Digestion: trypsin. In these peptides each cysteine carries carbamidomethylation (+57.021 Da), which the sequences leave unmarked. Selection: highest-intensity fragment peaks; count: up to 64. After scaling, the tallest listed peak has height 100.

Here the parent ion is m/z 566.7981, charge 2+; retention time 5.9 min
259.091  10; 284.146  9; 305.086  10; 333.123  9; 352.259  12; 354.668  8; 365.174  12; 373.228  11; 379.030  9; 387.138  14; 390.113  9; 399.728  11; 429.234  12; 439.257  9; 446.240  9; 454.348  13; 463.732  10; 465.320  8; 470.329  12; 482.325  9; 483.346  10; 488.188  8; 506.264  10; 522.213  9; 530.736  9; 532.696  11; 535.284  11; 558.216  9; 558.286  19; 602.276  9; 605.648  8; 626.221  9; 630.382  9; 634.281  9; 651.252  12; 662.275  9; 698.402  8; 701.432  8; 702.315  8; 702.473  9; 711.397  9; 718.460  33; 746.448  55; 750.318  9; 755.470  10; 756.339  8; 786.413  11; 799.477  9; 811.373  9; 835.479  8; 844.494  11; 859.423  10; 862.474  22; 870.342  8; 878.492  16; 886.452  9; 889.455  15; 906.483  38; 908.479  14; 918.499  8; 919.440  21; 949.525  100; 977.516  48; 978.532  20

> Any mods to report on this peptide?
None.

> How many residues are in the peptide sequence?
9 amino acid residues.

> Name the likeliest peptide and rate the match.
RVILYTCAH
Posterior probability: 98%

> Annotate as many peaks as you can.
949.525  a8
746.448  b6
977.516  b8
906.483  b7
718.460  a6
558.286  p-17^2
889.455  b7-17
387.138  y3
651.252  y5
333.123  internal-TCA
465.320  b4-17
488.188  y4

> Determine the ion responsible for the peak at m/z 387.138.
You are looking at y3 at m/z 387.138, which corresponds to the last 3 residues (CAH), charge 1+.

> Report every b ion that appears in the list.
b6, b7 and b8.

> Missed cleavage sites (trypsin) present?
Cleavage did not occur after R1; the total is 1.

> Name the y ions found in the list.
y3, y4 and y5.